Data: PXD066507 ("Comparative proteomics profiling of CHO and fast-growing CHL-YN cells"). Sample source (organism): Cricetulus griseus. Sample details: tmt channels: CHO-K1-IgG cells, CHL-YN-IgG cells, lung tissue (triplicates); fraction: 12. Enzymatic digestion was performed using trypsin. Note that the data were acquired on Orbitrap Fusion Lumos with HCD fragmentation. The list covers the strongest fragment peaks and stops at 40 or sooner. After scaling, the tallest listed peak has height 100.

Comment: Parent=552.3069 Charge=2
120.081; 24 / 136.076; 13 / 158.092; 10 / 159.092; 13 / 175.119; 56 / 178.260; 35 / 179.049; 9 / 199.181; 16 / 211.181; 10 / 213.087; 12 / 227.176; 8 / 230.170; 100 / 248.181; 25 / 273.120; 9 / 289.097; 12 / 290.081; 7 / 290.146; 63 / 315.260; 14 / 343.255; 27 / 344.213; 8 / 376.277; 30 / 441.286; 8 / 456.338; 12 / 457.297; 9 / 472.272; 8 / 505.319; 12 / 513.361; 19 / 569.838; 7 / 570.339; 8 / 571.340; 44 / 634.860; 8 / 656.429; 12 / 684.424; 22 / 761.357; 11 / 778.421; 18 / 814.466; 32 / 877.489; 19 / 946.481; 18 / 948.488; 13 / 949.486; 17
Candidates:
* [TMT6plex]-LLGWDDR | near certain, 99%
PTMs: a TMT 6/10/11-plex tag on the N-terminus; Calculated mass: 1102.5974 Da; Precursor error: +1.7 ppm; Explained intensity: 46%; Backbone bonds with an ion: 5 of 6; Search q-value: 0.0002; From protein: Protein THEM6 (Them6, G3I916); Residues: 123-129; Organism: Cricetulus griseus; Precursor neutral mass: 1102.599 Da; Residues whose order the peaks leave open: W4-D5
Fragment annotation: 230.170 = intact tag; 290.146 = y2; 175.119 = y1; 814.466 = b5; 343.255 = b1; 513.361 = b3; 315.260 = a1; 159.092 = W immonium; 456.338 = b2; 761.357 = y6; 158.092 = y1-NH3; 273.120 = y2-NH3